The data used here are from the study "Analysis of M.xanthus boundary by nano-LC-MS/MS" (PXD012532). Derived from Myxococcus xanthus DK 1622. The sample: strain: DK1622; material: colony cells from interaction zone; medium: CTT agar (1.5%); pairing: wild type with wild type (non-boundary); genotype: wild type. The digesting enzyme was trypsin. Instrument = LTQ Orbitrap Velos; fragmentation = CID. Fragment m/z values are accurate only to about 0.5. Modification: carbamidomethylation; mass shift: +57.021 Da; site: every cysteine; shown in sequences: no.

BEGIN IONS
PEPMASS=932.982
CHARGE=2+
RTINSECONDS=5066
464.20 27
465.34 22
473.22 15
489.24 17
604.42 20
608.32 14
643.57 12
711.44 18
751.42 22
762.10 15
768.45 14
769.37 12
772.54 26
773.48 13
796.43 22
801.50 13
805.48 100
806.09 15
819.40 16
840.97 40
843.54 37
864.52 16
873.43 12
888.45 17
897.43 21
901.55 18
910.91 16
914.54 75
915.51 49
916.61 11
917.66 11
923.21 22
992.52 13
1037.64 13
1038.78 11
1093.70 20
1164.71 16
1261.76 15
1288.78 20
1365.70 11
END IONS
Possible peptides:
#1 ALAPSGGFATQIFN(deam)GGSLR - secure, 98%
Modifications: deamidation on N14
Chemical formula: C83H129N23O26
Explained intensity: 38%
From protein: TonB-dependent receptor (MXAN_4746, Q1D365)
Location: 704-722
Taxon: Myxococcus xanthus
Residues whose order the peaks leave open: A1-L2, P4-F8, G15-R19
Annotated peaks: 805.48 y16(2+), 840.97 y17(2+), 772.54 b9, 751.42 y7, 604.42 y6, 1093.70 y10, 489.24 y5, 1164.71 y11, 864.52 y8, 1261.76 b13, 773.48 b9 M+1, 992.52 y9, 873.43 b10